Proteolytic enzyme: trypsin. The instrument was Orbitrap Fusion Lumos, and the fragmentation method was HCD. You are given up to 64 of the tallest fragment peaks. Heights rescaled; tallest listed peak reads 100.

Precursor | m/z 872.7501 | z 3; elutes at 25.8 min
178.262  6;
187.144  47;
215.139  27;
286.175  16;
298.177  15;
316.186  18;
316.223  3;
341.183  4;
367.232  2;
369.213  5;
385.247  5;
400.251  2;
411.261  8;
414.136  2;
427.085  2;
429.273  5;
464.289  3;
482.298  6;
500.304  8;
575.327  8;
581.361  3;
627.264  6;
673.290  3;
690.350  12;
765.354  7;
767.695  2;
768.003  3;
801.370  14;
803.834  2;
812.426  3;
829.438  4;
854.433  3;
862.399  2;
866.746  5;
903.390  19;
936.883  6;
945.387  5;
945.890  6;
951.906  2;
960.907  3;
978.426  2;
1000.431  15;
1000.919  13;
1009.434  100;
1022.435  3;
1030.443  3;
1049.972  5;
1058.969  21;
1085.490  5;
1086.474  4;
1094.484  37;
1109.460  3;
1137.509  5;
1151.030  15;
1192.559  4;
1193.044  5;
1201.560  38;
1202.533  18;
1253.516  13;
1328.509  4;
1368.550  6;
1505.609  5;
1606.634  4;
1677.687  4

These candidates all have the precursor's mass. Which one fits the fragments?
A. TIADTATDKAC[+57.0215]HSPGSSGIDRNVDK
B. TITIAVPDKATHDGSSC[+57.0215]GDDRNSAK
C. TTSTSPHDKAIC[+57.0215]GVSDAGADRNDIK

B = TITIAVPDKATHDGSSC[+57.0215]GDDRNSAK. Matches (b and y ions) = 3 for A, 23 for B and 0 for C.

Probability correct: 0.99
Peak identities:
1009.434	y19^2
187.144	a2
1201.560	y23^2
1094.484	y21^2
215.139	b2
1058.969	y20^2
903.390	y17^2
316.186	b3
286.175	internal TIA
1000.431	y19-H2O^2
1151.030	y22^2
298.177	b3-H2O
801.370	y23^3
1253.516	y12
1000.919	y19-NH3^2
690.350	y6
500.304	b5
411.261	b4-H2O
575.327	y5
627.264	y12^2
1368.550	y13
482.298	b5-H2O
1193.044	y23-NH3^2
1085.490	y21-H2O^2
429.273	b4
385.247	internal TIAV
866.746	p-H2O^3
1049.972	y20-H2O^2
1505.609	y14
341.183	internal PDK
1677.687	y16
1192.559	y23-H2O^2
1606.634	y15
581.361	b6-H2O
1109.460	y10
1022.435	y9
960.907	y18^2
951.906	y18-H2O^2
862.399	y8
803.834	y15^2